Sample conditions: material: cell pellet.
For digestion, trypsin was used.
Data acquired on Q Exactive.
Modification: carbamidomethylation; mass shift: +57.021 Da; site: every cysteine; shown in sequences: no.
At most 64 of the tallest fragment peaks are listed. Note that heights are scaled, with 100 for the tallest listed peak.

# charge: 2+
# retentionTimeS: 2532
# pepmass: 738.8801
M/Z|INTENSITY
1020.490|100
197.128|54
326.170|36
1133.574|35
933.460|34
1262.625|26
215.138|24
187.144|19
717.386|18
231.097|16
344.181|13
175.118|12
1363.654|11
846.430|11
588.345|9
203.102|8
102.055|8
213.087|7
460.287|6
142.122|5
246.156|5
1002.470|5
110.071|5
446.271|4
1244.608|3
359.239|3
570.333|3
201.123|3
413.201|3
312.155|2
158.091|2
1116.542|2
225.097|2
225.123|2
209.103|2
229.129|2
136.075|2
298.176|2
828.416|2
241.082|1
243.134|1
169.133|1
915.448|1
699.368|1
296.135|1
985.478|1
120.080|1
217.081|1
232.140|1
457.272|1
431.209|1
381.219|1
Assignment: ITEISSEEQTLAR 0.99
Elemental formula: C61H105N17O25; Intensity explained: 90%; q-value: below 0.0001; Source protein: Uncharacterized protein (HMPREF9195_00406, A0AA87NSL6); Residues whose order the peaks leave open: I1-T2
Peak assignments: 1020.490 [y9], 197.128 [b2-18], 326.170 [b3-18], 1133.574 [y10], 933.460 [y8], 1262.625 [y11], 215.138 [b2], 187.144 [a2], 717.386 [y6], 231.097 [int TE], 344.181 [b3], 175.118 [y1], 846.430 [y7], 588.345 [y5], 203.102 [int TE-28], 102.055 [immonium E], 213.087 [int TE-18], 460.287 [y4], 246.156 [y2], 1244.608 [y11-18], 359.239 [y3], 570.333 [y5-18], 201.123 [int IS], 158.091 [y1-17], 1116.542 [y10-17], 225.123 [int EI-18], 229.129 [y2-17], 828.416 [y7-18], 243.134 [int EI], 915.448 [y8-18], 217.081 [int SE], 431.209 [int TEIS]